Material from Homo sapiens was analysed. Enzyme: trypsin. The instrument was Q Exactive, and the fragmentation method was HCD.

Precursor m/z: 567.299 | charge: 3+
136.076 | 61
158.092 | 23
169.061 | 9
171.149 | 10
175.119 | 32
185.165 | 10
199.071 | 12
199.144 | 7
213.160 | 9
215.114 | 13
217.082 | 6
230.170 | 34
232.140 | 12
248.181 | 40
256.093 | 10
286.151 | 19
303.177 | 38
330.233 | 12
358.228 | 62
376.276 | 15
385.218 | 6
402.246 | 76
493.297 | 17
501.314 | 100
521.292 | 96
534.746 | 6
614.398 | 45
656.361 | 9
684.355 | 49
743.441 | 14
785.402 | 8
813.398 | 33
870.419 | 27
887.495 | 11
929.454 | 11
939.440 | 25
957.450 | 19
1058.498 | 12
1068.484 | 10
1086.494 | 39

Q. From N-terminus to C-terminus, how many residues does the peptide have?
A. Number of residues: 13.

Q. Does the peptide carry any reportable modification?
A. Yes, as follows: a TMT 6/10/11-plex tag on the N-terminus.

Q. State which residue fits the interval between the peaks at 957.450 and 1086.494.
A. That is a gap of 129.044, so it matches glutamate (E) (residue mass 129.043).

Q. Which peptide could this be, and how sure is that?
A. (tmt)-QYYEGSEIVVAGR, 0.99

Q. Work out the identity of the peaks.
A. [(136.076, "imm. Y"), (158.092, "y1-NH3+"), (171.149, "int(VV-CO)"), (175.119, "y1+"), (185.165, "int(IV-CO)"), (199.071, "int(SE-H2O)"), (199.144, "int(VV)"), (213.160, "int(IV)"), (215.114, "y2-NH3+"), (217.082, "int(SE)"), (230.170, "intact tag"), (232.140, "y2+"), (286.151, "y3-NH3+"), (303.177, "y3+"), (330.233, "a1+"), (358.228, "b1+"), (385.218, "y4-NH3+"), (402.246, "y4+"), (493.297, "a2+"), (501.314, "y5+"), (521.292, "b2+"), (614.398, "y6+"), (656.361, "a3+"), (684.355, "b3+"), (743.441, "y7+"), (785.402, "a4+"), (813.398, "b4+"), (870.419, "b5+"), (887.495, "y9+"), (929.454, "a6+"), (939.440, "b6-H2O+"), (957.450, "b6+"), (1058.498, "a7+"), (1068.484, "b7-H2O+"), (1086.494, "b7+")]

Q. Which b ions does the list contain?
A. b1, b2, b3, b4, b5, b6 and b7.

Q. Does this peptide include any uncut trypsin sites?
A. None were missed.

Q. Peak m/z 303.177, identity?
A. m/z 303.177 corresponds to y3+, i.e. the last 3 residues (AGR), charge 1+.

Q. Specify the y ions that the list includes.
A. y1, y2, y3, y4, y5, y6, y7 and y9.